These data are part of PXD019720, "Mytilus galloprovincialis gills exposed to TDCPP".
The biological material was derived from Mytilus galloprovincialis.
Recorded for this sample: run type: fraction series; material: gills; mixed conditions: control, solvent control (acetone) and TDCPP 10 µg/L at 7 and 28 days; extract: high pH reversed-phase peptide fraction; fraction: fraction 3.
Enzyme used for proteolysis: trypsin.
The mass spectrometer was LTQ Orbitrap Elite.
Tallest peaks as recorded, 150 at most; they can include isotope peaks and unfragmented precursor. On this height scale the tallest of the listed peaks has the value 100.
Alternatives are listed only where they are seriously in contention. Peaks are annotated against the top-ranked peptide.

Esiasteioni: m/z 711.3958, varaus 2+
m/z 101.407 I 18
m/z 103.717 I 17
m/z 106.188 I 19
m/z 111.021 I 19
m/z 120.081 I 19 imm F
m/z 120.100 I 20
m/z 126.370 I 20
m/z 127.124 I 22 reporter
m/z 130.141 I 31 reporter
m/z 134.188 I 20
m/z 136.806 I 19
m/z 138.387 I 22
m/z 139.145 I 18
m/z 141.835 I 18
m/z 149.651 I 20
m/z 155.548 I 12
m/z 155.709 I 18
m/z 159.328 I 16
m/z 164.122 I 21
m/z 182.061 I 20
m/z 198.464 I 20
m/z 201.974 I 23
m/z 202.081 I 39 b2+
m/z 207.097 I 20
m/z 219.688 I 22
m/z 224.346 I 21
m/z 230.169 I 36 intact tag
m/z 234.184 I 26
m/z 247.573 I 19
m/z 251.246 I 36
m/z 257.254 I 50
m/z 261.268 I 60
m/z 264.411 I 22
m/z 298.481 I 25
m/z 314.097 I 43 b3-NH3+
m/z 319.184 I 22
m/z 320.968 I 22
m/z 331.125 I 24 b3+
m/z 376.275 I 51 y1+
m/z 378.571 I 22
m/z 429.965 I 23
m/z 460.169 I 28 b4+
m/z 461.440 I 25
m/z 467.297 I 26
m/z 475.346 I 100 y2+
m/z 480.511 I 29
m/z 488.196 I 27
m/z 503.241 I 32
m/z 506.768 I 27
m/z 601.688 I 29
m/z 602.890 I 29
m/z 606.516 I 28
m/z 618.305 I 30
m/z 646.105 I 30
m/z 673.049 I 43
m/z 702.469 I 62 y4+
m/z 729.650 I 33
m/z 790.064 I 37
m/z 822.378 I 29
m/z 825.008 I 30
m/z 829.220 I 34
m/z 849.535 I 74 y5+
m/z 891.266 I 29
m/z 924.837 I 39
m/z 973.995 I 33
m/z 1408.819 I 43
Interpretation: SNEELFNLVK[TMT6plex] [99%]
Modifications: a TMT 6/10/11-plex tag on K10 | Elemental formula: C61[13C]4H105N14[15N]O20 | Monoisotopic mass: 1420.7765 Da | Precursor error: +0.4 ppm | Backbone bonds with an ion: 7 of 9 | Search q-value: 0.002 | Protein match: EF-hand domain-containing protein (MGAL_10B044847, A0A8B6BEK1) | Protein's organism: Mytilus galloprovincialis | Neutral mass: 1420.777 Da | Order not fixed by the main ion series: S1-N2, N7-L8